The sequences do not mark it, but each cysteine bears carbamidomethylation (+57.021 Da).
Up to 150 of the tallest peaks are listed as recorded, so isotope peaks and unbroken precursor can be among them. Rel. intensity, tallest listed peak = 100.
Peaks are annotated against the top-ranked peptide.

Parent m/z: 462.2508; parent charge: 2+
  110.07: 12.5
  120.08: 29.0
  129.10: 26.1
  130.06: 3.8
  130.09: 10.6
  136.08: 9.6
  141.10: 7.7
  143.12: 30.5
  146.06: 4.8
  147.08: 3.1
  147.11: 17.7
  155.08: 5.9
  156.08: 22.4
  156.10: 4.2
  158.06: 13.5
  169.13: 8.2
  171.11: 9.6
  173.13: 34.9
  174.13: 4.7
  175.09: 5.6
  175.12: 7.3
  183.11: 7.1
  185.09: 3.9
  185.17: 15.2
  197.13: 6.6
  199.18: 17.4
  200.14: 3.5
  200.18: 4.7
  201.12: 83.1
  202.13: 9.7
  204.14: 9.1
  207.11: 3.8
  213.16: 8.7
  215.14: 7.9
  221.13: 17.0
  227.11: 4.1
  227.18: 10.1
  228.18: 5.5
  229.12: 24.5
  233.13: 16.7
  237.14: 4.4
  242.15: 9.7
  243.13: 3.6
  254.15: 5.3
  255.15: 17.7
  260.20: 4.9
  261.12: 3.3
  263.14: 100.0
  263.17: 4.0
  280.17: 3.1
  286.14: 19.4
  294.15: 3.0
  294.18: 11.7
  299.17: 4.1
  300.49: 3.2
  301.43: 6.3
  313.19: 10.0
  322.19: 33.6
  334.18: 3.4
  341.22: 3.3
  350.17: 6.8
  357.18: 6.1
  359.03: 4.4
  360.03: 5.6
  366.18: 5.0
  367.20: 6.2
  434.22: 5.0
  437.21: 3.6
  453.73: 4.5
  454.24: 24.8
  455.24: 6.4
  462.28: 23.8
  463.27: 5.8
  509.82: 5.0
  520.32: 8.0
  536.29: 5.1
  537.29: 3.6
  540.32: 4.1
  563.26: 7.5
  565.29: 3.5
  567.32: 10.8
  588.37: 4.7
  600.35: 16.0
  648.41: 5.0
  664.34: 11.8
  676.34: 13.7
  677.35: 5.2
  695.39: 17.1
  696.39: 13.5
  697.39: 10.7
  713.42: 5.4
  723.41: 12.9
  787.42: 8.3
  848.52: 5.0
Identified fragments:
- y1 +H, 156.08
- y2 +V, 255.15
- y4 +AQ, 454.24
- y5 +I, 567.32
- y7 +GA, 695.39
- b2 +DL, 229.12
- b3 +G, 286.14
- b4 +A, 357.18
- y2-H2O, 237.14
- y3-NH3, 366.18
- y4-NH3, 437.21
- a2, 201.12
- p-NH3^2, 453.73
- internal LGA, 242.15
- internal AQV, 299.17
- internal IAQ, 313.19
- imm(H), 110.07
- a2 13C, 202.13
- y4 13C, 455.24
- y7 13C, 696.39
- y7 13C2, 697.39
Sequence: DLGAIAQVH
Chance of being right: 0.99
PTMs: none
Theoretical neutral mass: 922.4872 Da
Error: -0.2 ppm
Measured neutral mass: 922.487 Da

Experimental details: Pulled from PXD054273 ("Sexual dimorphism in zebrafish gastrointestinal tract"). Material from Danio rerio was analysed. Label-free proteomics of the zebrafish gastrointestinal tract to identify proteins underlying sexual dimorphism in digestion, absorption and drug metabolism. Experimental condition: material: gastrointestinal tract. The enzyme used for digestion was trypsin. Fragment spectra were generated by HCD and measured on Q Exactive HF.